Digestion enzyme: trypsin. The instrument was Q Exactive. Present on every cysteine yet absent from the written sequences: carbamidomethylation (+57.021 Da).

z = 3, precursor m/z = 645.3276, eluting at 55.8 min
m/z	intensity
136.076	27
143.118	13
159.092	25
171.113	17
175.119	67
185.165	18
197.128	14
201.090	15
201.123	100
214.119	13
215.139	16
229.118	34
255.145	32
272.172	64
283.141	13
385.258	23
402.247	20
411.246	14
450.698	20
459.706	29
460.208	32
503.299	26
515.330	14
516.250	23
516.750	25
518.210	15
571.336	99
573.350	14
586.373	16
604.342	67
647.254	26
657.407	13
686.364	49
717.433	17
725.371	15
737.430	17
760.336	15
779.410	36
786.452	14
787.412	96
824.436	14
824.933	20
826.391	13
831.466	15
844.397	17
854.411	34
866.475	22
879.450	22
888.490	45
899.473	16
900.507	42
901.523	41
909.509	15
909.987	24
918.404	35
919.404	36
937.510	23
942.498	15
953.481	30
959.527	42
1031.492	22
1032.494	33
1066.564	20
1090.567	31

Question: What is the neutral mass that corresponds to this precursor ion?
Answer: By the relation M = (m/z − 1.00728) × 3, M is 1932.961 Da.

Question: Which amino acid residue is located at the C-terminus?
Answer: Arginine [R].

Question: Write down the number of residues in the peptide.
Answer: Number of residues: 18.

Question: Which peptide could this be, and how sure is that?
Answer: DLTDSVNVMAGNLTTQVR, probability 99%

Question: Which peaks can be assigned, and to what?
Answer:
* 201.123 = a2
* 604.342 = y5
* 175.119 = y1
* 888.490 = y8
* 959.527 = y9
* 229.118 = b2
* 1090.567 = y10
* 503.299 = y4
* 402.247 = y3
* 844.397 = b8
* 942.498 = y9-NH3
* 831.466 = y7
* 826.391 = b8-H2O

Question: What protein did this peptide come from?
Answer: Circadian input-output histidine kinase CikA (FRAAL6414, Q0RBZ3), residues 255 to 272.

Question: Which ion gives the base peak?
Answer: The ion at m/z 201.123 is a2, corresponding to the first 2 residues (DL), charge 1+, minus CO.

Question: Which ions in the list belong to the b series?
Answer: b2 and b8.